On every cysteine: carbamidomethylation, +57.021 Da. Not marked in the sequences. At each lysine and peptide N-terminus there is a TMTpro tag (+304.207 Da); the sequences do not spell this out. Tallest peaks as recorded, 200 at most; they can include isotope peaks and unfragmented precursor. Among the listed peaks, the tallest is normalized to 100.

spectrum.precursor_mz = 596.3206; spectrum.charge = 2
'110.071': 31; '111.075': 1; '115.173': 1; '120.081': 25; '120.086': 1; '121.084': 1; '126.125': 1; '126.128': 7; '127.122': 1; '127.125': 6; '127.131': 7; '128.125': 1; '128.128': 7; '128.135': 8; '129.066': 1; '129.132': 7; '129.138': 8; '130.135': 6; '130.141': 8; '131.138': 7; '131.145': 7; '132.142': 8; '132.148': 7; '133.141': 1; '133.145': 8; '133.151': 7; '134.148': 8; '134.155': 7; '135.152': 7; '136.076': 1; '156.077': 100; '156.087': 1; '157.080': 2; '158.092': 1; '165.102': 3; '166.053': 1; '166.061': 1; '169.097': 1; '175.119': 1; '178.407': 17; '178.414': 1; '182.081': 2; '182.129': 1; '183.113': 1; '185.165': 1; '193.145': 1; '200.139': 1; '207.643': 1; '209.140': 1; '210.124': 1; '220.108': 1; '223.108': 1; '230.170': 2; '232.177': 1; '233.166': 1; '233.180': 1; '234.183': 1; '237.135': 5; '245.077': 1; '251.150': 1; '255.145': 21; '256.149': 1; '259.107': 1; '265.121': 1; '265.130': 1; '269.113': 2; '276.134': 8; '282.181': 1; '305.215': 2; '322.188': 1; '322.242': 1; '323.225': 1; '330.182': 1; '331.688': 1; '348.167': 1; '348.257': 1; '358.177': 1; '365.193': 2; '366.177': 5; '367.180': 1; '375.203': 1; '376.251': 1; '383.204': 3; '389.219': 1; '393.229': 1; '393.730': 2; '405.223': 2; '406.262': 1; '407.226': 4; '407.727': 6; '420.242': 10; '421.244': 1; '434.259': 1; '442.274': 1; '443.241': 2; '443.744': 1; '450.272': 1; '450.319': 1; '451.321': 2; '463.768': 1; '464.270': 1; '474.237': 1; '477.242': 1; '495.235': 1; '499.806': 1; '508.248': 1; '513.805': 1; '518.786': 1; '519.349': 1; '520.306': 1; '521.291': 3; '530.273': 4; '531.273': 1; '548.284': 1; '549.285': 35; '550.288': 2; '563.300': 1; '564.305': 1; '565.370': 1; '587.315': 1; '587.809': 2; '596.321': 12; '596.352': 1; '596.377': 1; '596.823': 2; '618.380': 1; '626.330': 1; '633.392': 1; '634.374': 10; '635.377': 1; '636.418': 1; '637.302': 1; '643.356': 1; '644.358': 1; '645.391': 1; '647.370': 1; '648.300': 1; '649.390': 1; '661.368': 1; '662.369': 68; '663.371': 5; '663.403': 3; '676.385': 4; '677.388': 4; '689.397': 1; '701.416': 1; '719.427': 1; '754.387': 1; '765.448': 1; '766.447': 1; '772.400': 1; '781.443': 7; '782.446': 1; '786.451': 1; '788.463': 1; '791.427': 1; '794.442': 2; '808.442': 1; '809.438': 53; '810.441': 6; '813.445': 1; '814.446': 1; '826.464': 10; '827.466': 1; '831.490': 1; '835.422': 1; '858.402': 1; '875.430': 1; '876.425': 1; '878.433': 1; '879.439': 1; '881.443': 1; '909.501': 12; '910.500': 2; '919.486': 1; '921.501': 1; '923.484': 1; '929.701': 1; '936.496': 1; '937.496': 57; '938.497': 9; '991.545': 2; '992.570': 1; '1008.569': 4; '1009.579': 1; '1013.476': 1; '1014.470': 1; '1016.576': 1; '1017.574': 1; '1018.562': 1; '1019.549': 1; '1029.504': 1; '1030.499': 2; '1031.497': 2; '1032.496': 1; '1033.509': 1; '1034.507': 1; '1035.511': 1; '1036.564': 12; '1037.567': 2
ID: DEIFQVH, probability 99%
Mods: only the fixed ones
Explained intensity: 82%
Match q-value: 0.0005
Taxon: Homo sapiens
Order not shown by the fragments: none
Peak assignments: 156.077: y1, 662.369: b3, 937.496: b5, 809.438: b4, 549.285: b2, 110.071: imm H, 120.081: imm F, 255.145: y2, 909.501: a5, 1036.564: b6, 596.321: p++, 420.242: b1, 634.374: a3, 938.497: b5 isotope, 130.141: reporter ion, 128.135: reporter ion, 276.134: int FQ, 134.148: reporter ion, 129.138: reporter ion, 132.142: reporter ion, 133.145: reporter ion, 133.151: reporter ion, 132.148: reporter ion, 128.128: reporter ion, 781.443: a4, 127.131: reporter ion, 134.155: reporter ion, 131.145: reporter ion, 131.138: reporter ion, 129.132: reporter ion, 135.152: reporter ion, 126.128: reporter ion, 810.441: b4 isotope, 127.125: reporter ion, 130.135: reporter ion, 366.177: y3-NH3, 663.371: b3 isotope, 237.135: y2-H2O, 530.273: y4, 1008.569: a6, 521.291: a2, 383.204: y3, 587.809: p-NH3++, 157.080: y1 isotope, 365.193: y3-H2O, 910.500: a5 isotope, 1037.567: b6 isotope, 596.823: p++ isotope, 550.288: b2 isotope, 305.215: intact tag, 635.377: a3 isotope, 389.219: int IFQ, 919.486: b5-H2O, 782.446: a4 isotope, 772.400: y6, 644.358: b3-H2O, 121.084: imm F isotope, 256.149: y2 isotope, 791.427: b4-H2O, 111.075: imm H isotope, 587.315: p-H2O++, 531.273: y4 isotope, 643.356: y5, 375.203: int FQV, 421.244: b1 isotope, 1009.579: a6 isotope, 128.125: reporter ion, 133.141: reporter ion, 367.180: y3-NH3 isotope, 127.122: reporter ion, 754.387: y6-H2O, 626.330: y5-NH3, 126.125: reporter ion, 1018.562: b6-H2O

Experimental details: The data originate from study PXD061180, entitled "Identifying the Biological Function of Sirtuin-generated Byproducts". The analysed material came from Homo sapiens. Experimental condition: strain: HCT116; material: cell lysate; extract: soluble fraction after 48-58 °C heat gradient; multiplexed treatments: water control, O-acetyl-ADP-ribose, ADP-ribose, nicotinamide, NAD, AMP (1 mM each). Protease used: trypsin. Peptides were fragmented with HCD and the spectra were recorded on Orbitrap Fusion Lumos.